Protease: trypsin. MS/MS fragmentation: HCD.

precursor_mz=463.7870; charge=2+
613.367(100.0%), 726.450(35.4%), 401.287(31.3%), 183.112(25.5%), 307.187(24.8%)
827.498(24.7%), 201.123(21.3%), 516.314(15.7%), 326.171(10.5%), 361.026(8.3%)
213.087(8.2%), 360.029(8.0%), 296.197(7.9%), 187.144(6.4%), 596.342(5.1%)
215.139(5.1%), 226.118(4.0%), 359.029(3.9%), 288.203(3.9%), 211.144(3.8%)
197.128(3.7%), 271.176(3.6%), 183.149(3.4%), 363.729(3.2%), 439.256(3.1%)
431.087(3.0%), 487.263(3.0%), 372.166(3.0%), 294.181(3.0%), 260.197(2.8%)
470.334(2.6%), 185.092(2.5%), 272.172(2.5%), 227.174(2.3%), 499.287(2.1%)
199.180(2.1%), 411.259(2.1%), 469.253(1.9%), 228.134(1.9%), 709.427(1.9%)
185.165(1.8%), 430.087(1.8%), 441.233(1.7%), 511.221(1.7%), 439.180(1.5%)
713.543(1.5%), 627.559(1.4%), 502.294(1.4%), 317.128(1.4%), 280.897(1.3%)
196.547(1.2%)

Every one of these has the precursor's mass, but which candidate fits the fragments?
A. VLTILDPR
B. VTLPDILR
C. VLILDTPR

Answer: B
Totals of matched b and y ions: 4 for A, 10 for B and 2 for C.

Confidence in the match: 99%
Ions assigned: 288.203 = y(2) | 401.287 = y(3) | 516.314 = y(4) | 613.367 = y(5) | 307.187 = y(5)^2 | 726.450 = y(6) | 363.729 = y(6)^2 | 827.498 = y(7) | 201.123 = b(2) | 411.259 = b(4) | 271.176 = y(2)-NH3 | 499.287 = y(4)-NH3 | 596.342 = y(5)-NH3 | 709.427 = y(6)-NH3 | 183.112 = b(2)-H2O | 296.197 = b(3)-H2O | 183.149 = internal-LP-CO | 185.092 = internal-PD-CO | 187.144 = internal-TL-CO | 197.128 = internal-TL-H2O | 199.180 = internal-IL-CO | 211.144 = internal-LP | 213.087 = internal-PD | 215.139 = internal-TL | 227.174 = internal-IL | 326.171 = internal-LPD | 439.256 = internal-LPDI